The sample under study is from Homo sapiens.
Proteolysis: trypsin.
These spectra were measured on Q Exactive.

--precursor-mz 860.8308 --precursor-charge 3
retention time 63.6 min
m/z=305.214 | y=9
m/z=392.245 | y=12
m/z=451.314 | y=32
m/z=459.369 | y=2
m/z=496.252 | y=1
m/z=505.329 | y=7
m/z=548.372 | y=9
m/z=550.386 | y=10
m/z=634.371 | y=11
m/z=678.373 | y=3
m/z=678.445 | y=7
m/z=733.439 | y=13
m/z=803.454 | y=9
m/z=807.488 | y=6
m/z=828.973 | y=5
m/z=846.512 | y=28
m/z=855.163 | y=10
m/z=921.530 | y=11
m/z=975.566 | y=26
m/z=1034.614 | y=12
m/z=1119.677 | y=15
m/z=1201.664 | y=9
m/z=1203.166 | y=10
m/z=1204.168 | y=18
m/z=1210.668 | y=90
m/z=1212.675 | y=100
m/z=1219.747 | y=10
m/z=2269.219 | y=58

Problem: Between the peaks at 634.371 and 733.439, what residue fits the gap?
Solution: The distance between the peaks is 99.068, which fits the residue mass of valine (V), 99.068.

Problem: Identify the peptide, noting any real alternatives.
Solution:
1) [TMTpro]-SIEVIENRMAVLNEQVK[TMTpro] [99%]

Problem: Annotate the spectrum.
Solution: intact tag = 305.21, b1 = 392.25, y1 = 451.31, b2 = 505.33, y2 = 550.39, b3 = 634.37, y3 = 678.45, b4 = 733.44, y11²⁺ = 803.45, y4 = 807.49, y5 = 921.53, b6 = 975.57, y6 = 1034.61

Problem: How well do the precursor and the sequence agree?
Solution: Calculation gives m/z 860.8273, hence an error of +4.0 ppm.